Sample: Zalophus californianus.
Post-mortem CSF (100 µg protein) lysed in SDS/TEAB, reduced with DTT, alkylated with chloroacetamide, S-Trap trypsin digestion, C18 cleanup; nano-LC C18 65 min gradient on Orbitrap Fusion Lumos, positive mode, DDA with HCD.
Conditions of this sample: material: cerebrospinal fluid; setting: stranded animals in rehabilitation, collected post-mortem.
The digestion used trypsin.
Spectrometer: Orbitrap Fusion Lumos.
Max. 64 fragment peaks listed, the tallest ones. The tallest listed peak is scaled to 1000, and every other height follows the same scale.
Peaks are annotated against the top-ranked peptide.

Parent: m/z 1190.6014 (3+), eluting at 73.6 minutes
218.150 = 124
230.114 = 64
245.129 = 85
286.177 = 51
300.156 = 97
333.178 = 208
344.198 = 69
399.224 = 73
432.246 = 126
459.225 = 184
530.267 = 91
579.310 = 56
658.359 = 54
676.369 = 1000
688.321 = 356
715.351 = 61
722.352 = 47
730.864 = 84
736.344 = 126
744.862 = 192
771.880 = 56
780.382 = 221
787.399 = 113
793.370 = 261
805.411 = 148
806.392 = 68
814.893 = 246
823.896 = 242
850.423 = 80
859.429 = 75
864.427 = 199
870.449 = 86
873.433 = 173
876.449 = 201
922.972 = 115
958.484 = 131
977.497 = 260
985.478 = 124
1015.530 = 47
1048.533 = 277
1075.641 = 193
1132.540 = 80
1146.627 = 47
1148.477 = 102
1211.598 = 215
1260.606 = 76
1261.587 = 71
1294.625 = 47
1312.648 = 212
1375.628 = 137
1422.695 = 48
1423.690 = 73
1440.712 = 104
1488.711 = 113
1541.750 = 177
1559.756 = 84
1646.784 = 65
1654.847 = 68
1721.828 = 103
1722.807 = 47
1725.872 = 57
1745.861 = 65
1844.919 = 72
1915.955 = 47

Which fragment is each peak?
m/z 218.150: y2 +AK
m/z 333.178: y3 +D
m/z 432.246: y4 +V
m/z 579.310: y5 +F
m/z 676.369: y6 +P
m/z 805.411: y7 +E
m/z 876.449: y8 +A
m/z 977.497: y9 +T
m/z 1048.533: y10 +A
m/z 1211.598: y11 +Y
m/z 1312.648: y12 +T
m/z 1440.712: y13 +Q
m/z 1541.750: y14 +T
m/z 1654.847: y15 +L
m/z 1725.872: y16 +A
m/z 870.449: b7
m/z 985.478: b8 +D
m/z 1132.540: b9 +F
m/z 1260.606: b10 +Q
m/z 1375.628: b11 +D
m/z 688.321: b11 2+
m/z 1488.711: b12 +I
m/z 744.862: b12 2+
m/z 1559.756: b13 +A
m/z 780.382: b13 2+
m/z 1646.784: b14 +S
m/z 823.896: b14 2+
m/z 1745.861: b15 +V
m/z 873.433: b15 2+
m/z 1844.919: b16 +V
m/z 922.972: b16 2+
m/z 1915.955: b17 +A
m/z 958.484: b17 2+
m/z 658.359: y6-H2O
m/z 787.399: y7-H2O
m/z 859.429: y8-NH3
m/z 1294.625: y12-H2O
m/z 1422.695: y13-H2O
m/z 1423.690: y13-NH3
m/z 736.344: b12-NH3 2+
m/z 814.893: b14-H2O 2+
m/z 864.427: b15-H2O 2+
m/z 230.114: internal TQ
m/z 245.129: internal PF
m/z 286.177: internal SVV
m/z 300.156: internal DIA
m/z 344.198: internal PFV
m/z 459.225: internal PFVD

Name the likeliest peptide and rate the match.
VKVENHYDFQDIASVVALTQTYATAEPFVDAK (high, 99%)